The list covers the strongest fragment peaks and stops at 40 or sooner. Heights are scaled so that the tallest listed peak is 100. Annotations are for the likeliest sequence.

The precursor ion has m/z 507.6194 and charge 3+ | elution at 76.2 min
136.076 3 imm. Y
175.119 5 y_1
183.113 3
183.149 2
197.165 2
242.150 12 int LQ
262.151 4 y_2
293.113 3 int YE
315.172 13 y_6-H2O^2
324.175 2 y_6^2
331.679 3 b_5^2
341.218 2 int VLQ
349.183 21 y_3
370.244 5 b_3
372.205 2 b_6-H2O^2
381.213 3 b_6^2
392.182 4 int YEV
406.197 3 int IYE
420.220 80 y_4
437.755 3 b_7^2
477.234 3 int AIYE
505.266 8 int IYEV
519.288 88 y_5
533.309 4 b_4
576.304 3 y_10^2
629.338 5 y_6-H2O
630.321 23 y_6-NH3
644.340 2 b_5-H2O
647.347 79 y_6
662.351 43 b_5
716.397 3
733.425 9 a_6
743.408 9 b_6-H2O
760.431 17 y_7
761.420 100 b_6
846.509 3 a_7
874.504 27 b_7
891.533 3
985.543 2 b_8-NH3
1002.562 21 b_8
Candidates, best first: {"K(cam)AIYEVLQVASSR": 0.55, "(cam)-KAIYEVLQVASSR": 0.10}
Observed mass: 1519.836 Da

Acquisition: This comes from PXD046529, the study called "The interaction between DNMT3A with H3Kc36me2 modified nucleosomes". The sample was sourced from Homo sapiens. Cross-linking mass spectrometry of recombinant DNMT3A1 (residues 1-427) bound to H3Kc36me2-modified nucleosomes, to map the interfaces between the methyltransferase and the nucleosome. All runs come from one cross-linked complex and are repeat injections or replicates, with no condition groups. Cleavage enzyme: trypsin. What were the spectra measured on? Orbitrap Fusion Lumos.